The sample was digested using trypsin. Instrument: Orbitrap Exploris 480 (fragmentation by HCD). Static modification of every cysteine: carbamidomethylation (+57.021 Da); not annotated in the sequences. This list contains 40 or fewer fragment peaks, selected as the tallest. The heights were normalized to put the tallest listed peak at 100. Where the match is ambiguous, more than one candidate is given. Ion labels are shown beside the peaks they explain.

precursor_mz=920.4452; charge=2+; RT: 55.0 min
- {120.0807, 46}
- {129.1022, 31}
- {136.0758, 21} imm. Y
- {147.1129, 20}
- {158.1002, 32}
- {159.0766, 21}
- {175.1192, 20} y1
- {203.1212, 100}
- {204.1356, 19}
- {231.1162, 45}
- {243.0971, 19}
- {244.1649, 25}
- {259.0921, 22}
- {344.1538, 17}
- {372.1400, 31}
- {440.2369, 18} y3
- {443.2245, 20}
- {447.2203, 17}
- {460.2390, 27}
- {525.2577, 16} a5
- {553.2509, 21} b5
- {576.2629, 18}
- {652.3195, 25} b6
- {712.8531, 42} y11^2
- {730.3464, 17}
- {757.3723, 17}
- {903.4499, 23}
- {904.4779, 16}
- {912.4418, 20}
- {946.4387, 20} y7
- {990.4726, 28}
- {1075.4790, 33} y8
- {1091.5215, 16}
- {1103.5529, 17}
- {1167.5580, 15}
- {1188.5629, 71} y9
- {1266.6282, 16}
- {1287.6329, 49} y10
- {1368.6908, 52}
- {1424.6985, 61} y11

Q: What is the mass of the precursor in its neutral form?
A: Computed: 1838.876 Da. Method: (m/z − 1.00728) × 2.

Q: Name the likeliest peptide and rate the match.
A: GWTAHVIEYVEDQHR (prob. 0.98)